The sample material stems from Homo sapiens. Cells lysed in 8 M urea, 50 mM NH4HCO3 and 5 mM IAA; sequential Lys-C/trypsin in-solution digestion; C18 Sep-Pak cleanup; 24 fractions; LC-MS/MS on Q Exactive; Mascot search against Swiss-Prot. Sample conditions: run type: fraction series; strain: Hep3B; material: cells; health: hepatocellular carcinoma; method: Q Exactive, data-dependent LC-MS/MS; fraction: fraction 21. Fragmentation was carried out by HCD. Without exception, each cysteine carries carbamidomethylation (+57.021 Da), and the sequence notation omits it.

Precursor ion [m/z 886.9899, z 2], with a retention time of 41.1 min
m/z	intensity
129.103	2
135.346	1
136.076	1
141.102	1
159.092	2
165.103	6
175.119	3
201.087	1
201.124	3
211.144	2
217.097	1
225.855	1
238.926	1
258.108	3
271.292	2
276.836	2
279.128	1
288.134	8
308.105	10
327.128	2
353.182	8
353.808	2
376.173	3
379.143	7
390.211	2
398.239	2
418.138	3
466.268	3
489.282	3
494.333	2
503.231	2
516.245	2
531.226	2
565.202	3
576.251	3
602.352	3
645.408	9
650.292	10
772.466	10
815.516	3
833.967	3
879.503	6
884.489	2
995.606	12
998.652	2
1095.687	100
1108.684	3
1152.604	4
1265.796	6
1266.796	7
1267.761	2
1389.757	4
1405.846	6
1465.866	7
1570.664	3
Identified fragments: y1 at 175.119 | AE internal at 201.087 | IP internal at 211.144 | AEG internal at 258.108 | b2 at 308.105 | b3 at 379.143 | y3 at 390.211 | CAEG internal at 418.138 | y4 at 489.282 | PLLGI internal at 494.333 | b5 at 565.202 | y5 at 602.352 | y7 at 772.466 | y9 at 998.652 | y10 at 1095.687 | y12 at 1265.796 | y12 iso1 at 1266.796 | y14 at 1465.866
Best candidate: FCAEGIPLLGILVQSR
Assignment confidence: confident
Also possible: n/a
Molecular formula: C80H133N21O22S | Matched intensity: 57% | Bond coverage: 11 of 15 | Species: Homo sapiens